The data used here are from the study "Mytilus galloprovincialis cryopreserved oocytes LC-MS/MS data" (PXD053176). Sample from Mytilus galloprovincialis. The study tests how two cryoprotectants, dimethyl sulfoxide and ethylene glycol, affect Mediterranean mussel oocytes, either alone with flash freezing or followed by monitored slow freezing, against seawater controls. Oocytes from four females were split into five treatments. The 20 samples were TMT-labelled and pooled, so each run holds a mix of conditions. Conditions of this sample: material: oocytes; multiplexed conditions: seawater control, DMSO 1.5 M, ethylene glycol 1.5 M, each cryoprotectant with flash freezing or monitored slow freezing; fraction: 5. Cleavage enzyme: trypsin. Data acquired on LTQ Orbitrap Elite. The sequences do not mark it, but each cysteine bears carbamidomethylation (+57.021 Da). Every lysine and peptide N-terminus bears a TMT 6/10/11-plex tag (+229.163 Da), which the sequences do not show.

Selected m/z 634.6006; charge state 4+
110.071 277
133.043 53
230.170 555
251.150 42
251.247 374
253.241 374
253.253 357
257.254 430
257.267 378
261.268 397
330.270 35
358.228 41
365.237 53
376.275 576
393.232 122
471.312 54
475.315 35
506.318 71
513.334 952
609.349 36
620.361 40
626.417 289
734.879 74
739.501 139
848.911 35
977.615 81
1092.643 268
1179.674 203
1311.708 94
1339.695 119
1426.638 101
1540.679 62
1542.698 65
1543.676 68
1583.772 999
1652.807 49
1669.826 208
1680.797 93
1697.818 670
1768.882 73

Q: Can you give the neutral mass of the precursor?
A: 2534.373 Da [(m/z − 1.00728) × 4].

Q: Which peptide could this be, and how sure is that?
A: {"YINKDSCEDNVLLHK": "99%"}

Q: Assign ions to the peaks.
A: 376.275 = y1, 513.334 = y2, 626.417 = y3, 739.501 = y4, 393.232 = b1, 506.318 = b2, 620.361 = b3, 977.615 = b4, 1092.643 = b5, 1179.674 = b6, 1339.695 = b7, 734.879 = b8++, 1583.772 = b9, 1697.818 = b10, 1680.797 = b10-NH3, 365.237 = a1, 1311.708 = a7, 1669.826 = a10, 251.150 = internal LH, 110.071 = imm H, 133.043 = imm C(cam), 230.170 = whole tag

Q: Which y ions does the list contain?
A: y1, y2, y3 and y4.

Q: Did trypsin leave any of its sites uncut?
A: The count is 1, after K4.